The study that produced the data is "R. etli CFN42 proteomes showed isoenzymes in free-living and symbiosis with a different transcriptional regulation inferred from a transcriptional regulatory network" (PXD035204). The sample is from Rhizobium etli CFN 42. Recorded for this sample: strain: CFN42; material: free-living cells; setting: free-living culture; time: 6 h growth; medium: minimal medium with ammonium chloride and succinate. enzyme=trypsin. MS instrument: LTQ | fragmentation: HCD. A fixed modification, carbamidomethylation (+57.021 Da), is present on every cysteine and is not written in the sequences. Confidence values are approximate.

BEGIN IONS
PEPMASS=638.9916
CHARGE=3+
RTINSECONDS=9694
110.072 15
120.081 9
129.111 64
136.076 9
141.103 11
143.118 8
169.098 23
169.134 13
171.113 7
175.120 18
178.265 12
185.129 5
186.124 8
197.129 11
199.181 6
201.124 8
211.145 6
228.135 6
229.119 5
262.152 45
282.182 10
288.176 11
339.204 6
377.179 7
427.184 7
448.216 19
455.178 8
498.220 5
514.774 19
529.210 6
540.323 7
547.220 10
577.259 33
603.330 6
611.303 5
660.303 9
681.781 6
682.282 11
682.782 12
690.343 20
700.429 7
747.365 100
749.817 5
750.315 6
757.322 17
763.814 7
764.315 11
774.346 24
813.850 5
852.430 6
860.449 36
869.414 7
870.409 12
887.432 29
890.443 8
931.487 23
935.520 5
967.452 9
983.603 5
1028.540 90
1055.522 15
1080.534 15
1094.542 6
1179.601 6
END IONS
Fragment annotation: 747.365 y7; 1028.540 y10; 262.152 y2; 860.449 y8; 577.259 y5; 887.432 b9; 774.346 b8; 169.098 int(PA); 931.487 y9; 690.343 y6; 448.216 y4; 514.774 y10^2; 175.120 y1; 757.322 b8-17; 1055.522 b11; 870.409 b9-17; 141.103 int(PA-28); 547.220 b6; 282.182 int(LPA); 660.303 b7; 967.452 b10-17; 143.118 int(IG-28); 377.179 y3; 171.113 int(IG); 869.414 b9-18; 339.204 int(PAIG); 529.210 b6-18; 228.135 int(LN); 211.145 int(LP); 185.129 int(AL)
First choice: MGATDALNLPAIGLEADSR, probability 0.99
Modified residues: none
Chemical formula: C80H135N23O29S
Precursor error: +0.7 ppm
Share of listed intensity explained: 65%
Bond coverage: 13 of 18
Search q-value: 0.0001
Species: Rhizobium etli
Order taken from the database: M1-A6